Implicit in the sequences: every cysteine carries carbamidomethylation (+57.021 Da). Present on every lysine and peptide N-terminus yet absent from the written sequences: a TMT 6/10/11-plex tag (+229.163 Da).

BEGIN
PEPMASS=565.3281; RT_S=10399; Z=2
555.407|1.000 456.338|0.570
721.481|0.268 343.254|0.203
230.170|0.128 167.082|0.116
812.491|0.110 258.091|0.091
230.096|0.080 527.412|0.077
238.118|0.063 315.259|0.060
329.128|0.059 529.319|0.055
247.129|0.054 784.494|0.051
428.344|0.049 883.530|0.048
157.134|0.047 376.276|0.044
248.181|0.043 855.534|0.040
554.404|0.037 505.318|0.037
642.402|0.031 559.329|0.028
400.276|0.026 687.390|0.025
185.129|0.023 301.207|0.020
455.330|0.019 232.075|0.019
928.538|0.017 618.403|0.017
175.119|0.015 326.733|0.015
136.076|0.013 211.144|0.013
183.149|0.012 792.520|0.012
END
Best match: LLVPCALD
Confidence: fairly high
Calculated mass: 1128.6416 Da; Error: +0.1 ppm; Bond coverage: 5 of 7; From protein: SUMO-activating enzyme subunit 2 (UBA2, Q9UBT2); Position in protein: 428-435; Neutral mass: 1128.642 Da; Peptide ends: one end was not made by the enzyme
Explained peaks:
| m/z | ion |
|---|---|
| 555.407 | b_3 |
| 456.338 | b_2 |
| 343.254 | b_1 |
| 230.170 | cleaved tag |
| 812.491 | b_5 |
| 258.091 | int PC |
| 230.096 | int PC-28 |
| 527.412 | a_3 |
| 315.259 | a_1 |
| 329.128 | int PCA |
| 247.129 | y_2 |
| 784.494 | a_5 |
| 428.344 | a_2 |
| 883.530 | b_6 |
| 157.134 | int AL-28 |
| 855.534 | a_6 |
| 185.129 | int AL |
| 232.075 | int CA |

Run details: The sample originates from Homo sapiens. Sample conditions: material: lung tissue; clinical group: never-smoker lung adenocarcinoma without EGFR or ALK alteration; extract: tryptic peptides, high-pH reversed-phase fraction, global proteome; fraction: 13. For digestion, trypsin was used. Fragmentation was carried out by HCD, with Q Exactive as the instrument.